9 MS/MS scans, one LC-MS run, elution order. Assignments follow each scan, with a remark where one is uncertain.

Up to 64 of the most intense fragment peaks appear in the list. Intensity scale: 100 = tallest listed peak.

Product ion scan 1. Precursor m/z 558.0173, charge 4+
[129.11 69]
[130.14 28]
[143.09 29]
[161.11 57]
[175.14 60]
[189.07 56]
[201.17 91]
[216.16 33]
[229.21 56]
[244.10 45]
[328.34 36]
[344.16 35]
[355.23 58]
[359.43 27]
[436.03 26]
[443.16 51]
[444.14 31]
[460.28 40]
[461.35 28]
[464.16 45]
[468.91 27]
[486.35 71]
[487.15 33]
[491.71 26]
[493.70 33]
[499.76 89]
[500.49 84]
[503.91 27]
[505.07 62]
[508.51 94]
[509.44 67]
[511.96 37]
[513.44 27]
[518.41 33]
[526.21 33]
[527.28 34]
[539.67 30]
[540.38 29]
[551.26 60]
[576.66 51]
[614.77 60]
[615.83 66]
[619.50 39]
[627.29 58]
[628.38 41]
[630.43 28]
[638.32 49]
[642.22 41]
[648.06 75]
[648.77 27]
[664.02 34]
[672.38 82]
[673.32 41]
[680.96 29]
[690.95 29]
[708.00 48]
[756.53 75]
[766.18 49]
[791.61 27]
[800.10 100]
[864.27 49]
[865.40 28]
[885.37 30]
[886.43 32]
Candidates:
1) STSQKS(+79.97)DADDDTLERKPVR at M+1 (prob. 70%)
2) STS(+79.97)QKSDADDDTLERKPVR at M+1 (prob. 15%)
3) anything else (prob. 15%)
Interpreted peaks (best match): a2 (161.11); y1 (175.14); b2 (189.07); b9-H2O++ (491.71); y10++ (614.77); b11++ (615.83); y11++ (672.38); y17+++ (680.96); y12++ (708.00); b8 (885.37)

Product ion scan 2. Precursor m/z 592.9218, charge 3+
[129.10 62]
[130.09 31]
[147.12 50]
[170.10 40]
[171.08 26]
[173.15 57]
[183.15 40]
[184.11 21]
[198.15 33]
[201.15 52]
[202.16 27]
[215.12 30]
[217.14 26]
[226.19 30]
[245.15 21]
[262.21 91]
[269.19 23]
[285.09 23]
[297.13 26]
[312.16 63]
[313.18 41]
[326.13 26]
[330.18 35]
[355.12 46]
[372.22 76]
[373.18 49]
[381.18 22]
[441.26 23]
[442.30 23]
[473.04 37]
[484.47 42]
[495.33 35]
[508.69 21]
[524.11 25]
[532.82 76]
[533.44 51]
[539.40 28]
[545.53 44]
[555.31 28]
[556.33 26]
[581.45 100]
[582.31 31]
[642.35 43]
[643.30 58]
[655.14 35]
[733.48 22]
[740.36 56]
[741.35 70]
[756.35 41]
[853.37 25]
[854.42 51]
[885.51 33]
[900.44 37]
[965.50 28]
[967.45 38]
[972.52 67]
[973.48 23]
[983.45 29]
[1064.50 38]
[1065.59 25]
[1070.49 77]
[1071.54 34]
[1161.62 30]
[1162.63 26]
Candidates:
1) TS(+79.97)AQM(+15.99)PPPHENIDDK at M+1 (prob. 75%)
2) T(+79.97)SAQM(+15.99)PPPHENIDDK at M+1 (prob. 20%)
Interpreted peaks (best match): y1-H2O (129.10); y1 (147.12); y2-NH3 (245.15); y2 (262.21); b2 (269.19); a3 (312.16); y8++ (484.47); y9++ (532.82); y10++ (581.45); y11++ (655.14); y6 (733.48); y7-NH3 (853.37); y8 (967.45); y9 (1064.50); y9 13C (1065.59); y10 (1161.62); y10 13C (1162.63)

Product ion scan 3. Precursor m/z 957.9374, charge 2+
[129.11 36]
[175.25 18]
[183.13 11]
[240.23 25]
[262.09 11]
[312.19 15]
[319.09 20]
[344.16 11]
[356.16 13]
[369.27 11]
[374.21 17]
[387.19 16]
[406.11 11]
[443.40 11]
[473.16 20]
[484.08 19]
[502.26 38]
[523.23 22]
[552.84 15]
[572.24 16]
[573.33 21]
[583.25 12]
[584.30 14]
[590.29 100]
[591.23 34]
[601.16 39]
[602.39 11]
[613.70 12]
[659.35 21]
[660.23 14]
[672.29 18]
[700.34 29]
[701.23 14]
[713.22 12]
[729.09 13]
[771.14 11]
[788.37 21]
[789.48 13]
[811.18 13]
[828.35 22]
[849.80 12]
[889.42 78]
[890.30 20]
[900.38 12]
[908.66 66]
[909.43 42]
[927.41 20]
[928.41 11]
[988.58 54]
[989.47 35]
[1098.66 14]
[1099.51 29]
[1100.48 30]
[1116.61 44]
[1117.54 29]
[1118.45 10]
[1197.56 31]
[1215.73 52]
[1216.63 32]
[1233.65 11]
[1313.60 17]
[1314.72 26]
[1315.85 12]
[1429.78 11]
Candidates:
1) KEEDVVQVTES(+79.97)PSSGSR at M+1 (prob. 95%)
Interpreted peaks: y1 (175.25); b2-H2O (240.23); y2 (262.09); y3 (319.09); b3-H2O (369.27); b3 (387.19); y4 (406.11); b4-H2O (484.08); b4 (502.26); y6-H2O (572.24); a5 or y6-NH3 (573.33); b5-H2O (583.25); b5-NH3 (584.30); y6 (590.29); y6 13C (591.23); b5 (601.16); y7-H3PO4 (659.35); a6 (672.29); b6 (700.34); b6 13C (701.23); y8-H3PO4 (788.37); y8-H3PO4 13C (789.48); b7-NH3 (811.18); b7 (828.35); y9-H3PO4 (889.42); y9-H3PO4 13C (890.30); precursor-H3PO4++ (908.66); b8 (927.41); b8 13C (928.41); y10-H3PO4 (988.58); y10-H3PO4 13C (989.47); y11-H3PO4 (1116.61); y11-H3PO4 13C (1117.54); y12-H3PO4 (1215.73); y12-H3PO4 13C (1216.63); y12 (1313.60); y13-H3PO4 (1314.72); y13-H3PO4 13C (1315.85); y14-H3PO4 (1429.78)

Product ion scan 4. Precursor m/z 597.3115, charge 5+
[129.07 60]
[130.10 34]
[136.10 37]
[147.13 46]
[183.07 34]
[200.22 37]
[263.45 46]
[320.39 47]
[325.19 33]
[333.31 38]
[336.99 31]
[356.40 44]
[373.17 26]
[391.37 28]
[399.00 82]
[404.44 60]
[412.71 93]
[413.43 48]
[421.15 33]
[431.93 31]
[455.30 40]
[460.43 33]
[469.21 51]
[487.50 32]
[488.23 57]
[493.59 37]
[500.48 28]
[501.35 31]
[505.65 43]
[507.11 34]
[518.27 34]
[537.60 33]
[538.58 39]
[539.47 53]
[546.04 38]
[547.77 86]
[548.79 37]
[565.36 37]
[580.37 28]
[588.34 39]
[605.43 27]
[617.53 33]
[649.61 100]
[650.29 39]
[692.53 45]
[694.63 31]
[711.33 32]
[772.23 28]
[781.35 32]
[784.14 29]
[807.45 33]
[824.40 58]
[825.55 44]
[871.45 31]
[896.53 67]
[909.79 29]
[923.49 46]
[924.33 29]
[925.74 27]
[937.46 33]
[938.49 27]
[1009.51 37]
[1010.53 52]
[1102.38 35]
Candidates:
1) KTTTS(+79.97)PINIPGGNRDNLIIGPHSHSFK at M+1 (prob. 70%)
2) KTTT(+79.97)SPINIPGGNRDNLIIGPHSHSFK at M+1 (prob. 5%)
3) KT(+79.97)TTSPINIPGGNRDNLIIGPHSHSFK at M+1 (prob. 5%)
4) KTT(+79.97)TSPINIPGGNRDNLIIGPHSHSFK at M+1 (prob. 5%)
Interpreted peaks (best match): y1 (147.13); b7-H3PO4++ (356.40); b8-H3PO4++ (413.43); y4 (518.27); y5 (605.43); y18+++ (649.61); y8 (896.53); b8 (923.49); b8 13C (924.33); y9 (1009.51)

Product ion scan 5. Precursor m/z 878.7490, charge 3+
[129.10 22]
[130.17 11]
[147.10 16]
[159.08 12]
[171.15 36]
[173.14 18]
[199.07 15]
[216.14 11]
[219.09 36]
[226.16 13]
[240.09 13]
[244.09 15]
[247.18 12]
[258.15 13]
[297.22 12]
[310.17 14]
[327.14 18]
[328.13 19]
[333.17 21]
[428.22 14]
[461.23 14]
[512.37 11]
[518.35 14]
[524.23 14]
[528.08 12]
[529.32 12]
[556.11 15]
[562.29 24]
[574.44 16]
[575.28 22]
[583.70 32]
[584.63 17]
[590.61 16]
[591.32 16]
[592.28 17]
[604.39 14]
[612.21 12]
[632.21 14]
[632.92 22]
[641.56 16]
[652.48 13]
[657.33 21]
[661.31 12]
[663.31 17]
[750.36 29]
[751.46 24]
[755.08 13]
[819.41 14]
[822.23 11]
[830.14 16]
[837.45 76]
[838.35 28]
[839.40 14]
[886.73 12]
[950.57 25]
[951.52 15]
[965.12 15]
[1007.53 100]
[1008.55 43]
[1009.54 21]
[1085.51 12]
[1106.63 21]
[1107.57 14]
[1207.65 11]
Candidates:
1) DMPTESNKS(+79.97)INETVGLSSTTNTVK at M+1 (prob. 75%)
2) DMPTES(+79.97)NKSINETVGLSSTTNTVK at M+1 (prob. 15%)
3) DMPT(+79.97)ESNKSINETVGLSSTTNTVK at M+1 (prob. 10%)
Interpreted peaks (best match): y1-H2O (129.10); y1 (147.10); a2 (219.09); b2 (247.18); y4 (461.23); y5 (562.29); b10++ (592.28); y12++ (604.39); b6 (661.31); y6 (663.31); y7 (750.36); y8-H2O (819.41); y8 (837.45); y8 13C (838.35); y9 (950.57); y9 13C (951.52); y10 (1007.53); y10 13C (1008.55); b10-H3PO4 (1085.51); y11 (1106.63); y11 13C (1107.57); y12 (1207.65)

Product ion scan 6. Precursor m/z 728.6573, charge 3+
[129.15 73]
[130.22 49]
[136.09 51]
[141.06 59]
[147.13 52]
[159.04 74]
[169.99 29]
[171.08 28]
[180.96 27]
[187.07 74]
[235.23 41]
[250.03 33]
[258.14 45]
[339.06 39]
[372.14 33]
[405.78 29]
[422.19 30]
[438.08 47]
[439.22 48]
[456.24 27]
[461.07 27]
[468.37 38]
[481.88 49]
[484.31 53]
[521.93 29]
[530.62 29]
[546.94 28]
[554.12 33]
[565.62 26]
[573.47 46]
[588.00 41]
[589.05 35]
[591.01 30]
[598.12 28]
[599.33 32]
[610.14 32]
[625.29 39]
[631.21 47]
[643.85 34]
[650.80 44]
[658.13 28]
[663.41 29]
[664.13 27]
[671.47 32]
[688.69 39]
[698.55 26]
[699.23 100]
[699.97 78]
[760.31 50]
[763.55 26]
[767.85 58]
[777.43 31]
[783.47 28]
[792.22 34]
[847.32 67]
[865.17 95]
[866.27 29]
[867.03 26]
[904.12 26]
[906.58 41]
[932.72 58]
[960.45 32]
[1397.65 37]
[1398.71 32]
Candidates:
1) GEST(+79.97)PPHPPENLSSSFYEK at M+1 (prob. 85%)
2) GES(+79.97)TPPHPPENLSSSFYEK at M+1 (prob. 15%)
Interpreted peaks (best match): Imm-Y (136.09); y1 (147.13); a2 (159.04); b2 (187.07); y3 (439.22); b6-H2O (631.21); y11++ (650.80); b13-H3PO4++ (663.41); y12++ (699.23); y6 (760.31); y13++ (767.85); y7 (847.32); y15++ (865.17); y16-H3PO4++ (906.58); y8 (960.45); y12 (1397.65); y12 13C (1398.71)

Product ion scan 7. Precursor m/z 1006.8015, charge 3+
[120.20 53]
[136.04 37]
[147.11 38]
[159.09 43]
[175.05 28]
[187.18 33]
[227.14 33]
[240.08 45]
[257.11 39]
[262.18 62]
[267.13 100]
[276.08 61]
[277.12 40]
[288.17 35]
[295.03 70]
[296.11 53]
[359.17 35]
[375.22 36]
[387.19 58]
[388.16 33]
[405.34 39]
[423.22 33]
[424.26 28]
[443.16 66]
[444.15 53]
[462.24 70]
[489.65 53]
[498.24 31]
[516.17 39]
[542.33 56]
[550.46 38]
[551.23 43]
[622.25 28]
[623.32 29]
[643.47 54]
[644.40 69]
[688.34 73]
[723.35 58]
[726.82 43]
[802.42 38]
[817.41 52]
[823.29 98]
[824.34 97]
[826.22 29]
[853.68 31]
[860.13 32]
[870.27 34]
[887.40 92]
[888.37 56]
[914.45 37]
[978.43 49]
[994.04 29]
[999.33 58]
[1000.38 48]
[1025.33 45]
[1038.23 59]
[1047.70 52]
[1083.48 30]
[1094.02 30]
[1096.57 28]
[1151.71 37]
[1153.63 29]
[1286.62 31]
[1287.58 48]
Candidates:
1) FFQQFEPSEEPTS(+79.97)PTRQVNPESLDK at M+1 (prob. 85%)
2) FFQQFEPSEEPT(+79.97)SPTRQVNPESLDK at M+1 (prob. 5%)
3) FFQQFEPSEEPTSPT(+79.97)RQVNPESLDK at M+1 (prob. 5%)
Interpreted peaks (best match): Imm-F (120.20); y1 (147.11); y2 (262.18); a2 (267.13); b2 (295.03); y3 (375.22); b3 (423.22); y4 (462.24); b4 (551.23); y6 (688.34); y7 (802.42); y21+++ (823.29); y14++ or y15-H3PO4++ (826.22); y18++ (1047.70); y11 (1286.62)

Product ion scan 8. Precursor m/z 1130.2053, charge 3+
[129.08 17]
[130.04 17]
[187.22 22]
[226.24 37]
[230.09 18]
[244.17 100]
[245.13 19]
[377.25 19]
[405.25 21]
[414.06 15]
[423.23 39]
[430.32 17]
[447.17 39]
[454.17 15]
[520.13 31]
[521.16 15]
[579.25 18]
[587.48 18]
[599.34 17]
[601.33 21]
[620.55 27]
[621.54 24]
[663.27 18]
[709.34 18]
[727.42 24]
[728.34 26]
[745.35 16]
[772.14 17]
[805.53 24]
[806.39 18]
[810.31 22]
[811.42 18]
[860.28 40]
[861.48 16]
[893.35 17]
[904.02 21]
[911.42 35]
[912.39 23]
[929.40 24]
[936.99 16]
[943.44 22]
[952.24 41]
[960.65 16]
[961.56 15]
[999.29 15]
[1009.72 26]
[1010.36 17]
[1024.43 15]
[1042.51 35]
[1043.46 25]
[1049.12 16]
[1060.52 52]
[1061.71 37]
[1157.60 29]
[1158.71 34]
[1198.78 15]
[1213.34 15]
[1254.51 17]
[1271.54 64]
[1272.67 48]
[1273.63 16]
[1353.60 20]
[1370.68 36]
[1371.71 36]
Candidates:
1) HSDNTTATTINDVPPPIDVGEATT(+79.97)PTMTSVPK at M+1 (prob. 65%)
2) HSDNTTATTINDVPPPIDVGEAT(+79.97)TPTMTSVPK at M+1 (prob. 15%)
3) anything else (prob. 20%)
Interpreted peaks (best match): y1-H2O (129.08); y2-H2O (226.24); y2 (244.17); y4 (430.32); b4 (454.17); b11++ (579.25); b7-H2O (709.34); b7 (727.42); y7-H2O (745.35); b8-H2O (810.31); y8 (860.28); y8 13C (861.48); b9-H2O (911.42); b9 (929.40); y9-H3PO4 (943.44); y19-H3PO4++ (960.65); y19++ (1009.72); b10-H2O or y9-NH3 (1024.43); b10 (1042.51); b10 13C (1043.46); b12-NH3 (1254.51); b12 (1271.54); b12 13C (1272.67); b13-NH3 (1353.60); b13 (1370.68); b13 13C (1371.71)

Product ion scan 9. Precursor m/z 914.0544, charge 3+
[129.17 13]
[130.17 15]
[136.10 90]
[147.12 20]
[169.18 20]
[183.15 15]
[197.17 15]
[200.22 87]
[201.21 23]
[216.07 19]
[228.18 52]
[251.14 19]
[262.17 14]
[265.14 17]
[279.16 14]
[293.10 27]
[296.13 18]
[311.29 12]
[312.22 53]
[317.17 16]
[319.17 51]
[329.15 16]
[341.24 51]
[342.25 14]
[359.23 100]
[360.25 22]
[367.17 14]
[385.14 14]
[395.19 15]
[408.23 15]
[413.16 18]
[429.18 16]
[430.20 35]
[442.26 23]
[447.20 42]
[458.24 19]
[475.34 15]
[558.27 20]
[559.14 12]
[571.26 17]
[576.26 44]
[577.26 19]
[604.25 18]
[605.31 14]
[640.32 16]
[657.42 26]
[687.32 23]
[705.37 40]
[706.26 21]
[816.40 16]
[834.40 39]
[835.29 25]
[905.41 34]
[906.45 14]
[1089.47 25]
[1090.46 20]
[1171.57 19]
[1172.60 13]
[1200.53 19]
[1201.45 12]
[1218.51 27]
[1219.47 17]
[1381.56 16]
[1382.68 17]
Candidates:
1) NLLTNTPVDYEYES(+79.97)DAEEEQGDK at M+1 (prob. 95%)
Interpreted peaks: y1-H2O (129.17); Imm-Y (136.10); y1 (147.12); a2 (200.22); b2 (228.18); y2 (262.17); y3 (319.17); b3 (341.24); y4-H2O (429.18); y4-NH3 (430.20); b4 (442.26); y4 (447.20); y5-H2O (558.27); y5 (576.26); y5 13C (577.26); b6-NH3 (640.32); b6 (657.42); y6-H2O (687.32); y6 (705.37); y6 13C (706.26); y7-H2O (816.40); y7 (834.40); y7 13C (835.29); y8 (905.41); y8 13C (906.45); y10-H3PO4 (1089.47); y10-H3PO4 13C (1090.46); y11-H3PO4 (1218.51); y11-H3PO4 13C (1219.47); y12-H3PO4 (1381.56); y12-H3PO4 13C (1382.68)

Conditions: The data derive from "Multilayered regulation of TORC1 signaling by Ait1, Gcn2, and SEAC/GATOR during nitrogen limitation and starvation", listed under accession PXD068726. Species: Saccharomyces cerevisiae. The peptides come from proteins digested with trypsin. The data come from Orbitrap Fusion Lumos. Fragments were measured at unit resolution, so match them within 0.5 m/z.